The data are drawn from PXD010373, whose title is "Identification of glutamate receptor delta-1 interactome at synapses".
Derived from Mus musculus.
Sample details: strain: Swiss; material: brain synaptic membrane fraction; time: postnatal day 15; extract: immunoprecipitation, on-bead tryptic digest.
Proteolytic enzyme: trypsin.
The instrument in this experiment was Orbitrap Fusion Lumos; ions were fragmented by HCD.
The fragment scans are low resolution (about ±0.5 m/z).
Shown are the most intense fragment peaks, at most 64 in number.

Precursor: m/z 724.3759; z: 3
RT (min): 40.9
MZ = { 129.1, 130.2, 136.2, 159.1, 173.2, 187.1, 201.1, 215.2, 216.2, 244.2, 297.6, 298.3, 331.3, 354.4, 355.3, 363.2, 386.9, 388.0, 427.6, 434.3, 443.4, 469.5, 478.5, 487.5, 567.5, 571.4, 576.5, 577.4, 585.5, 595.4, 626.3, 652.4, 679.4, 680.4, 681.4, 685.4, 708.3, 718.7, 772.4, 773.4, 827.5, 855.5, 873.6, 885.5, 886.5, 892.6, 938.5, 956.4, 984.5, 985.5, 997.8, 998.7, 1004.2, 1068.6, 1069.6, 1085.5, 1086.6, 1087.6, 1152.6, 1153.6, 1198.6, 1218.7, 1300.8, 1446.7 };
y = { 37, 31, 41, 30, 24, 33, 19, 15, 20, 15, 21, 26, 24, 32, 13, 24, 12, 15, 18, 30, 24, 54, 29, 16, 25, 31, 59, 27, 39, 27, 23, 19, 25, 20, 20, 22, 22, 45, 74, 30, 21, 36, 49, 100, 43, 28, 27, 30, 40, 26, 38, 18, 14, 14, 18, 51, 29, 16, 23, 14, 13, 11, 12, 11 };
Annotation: 363.2 y3 | 434.3 y4 | 571.4 y5 | 685.4 y6 | 772.4 y7 | 386.9 y7²⁺ | 885.5 y8 | 443.4 y8²⁺ | 984.5 y9 | 1085.5 y10 | 1198.6 y11 | 1446.7 y13 | 216.2 b2 | 487.5 b9²⁺ | 129.1 y1-H2O | 708.3 b7-NH3 | 855.5 b8-NH3 | 956.4 b9-NH3 | 1069.6 b10-NH3 | 585.5 b11-H2O²⁺ | 1004.2 b19-H2O²⁺ | 1068.6 b10-H2O or y10-NH3 | 718.7 precursor-H2O³⁺ | 773.4 y7 13C | 886.5 y8 13C | 985.5 y9 13C
Suggested sequence: QSSATHLFTLTVLSNHASEK
P(correct): 0.99
Also possible: none close
Modifications: none
Share of listed intensity explained: 46%
Bonds covered: 11 of 19
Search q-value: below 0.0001
Residues whose order the peaks leave open: Q1-S2, S3-L7, F8-T9, S18-K20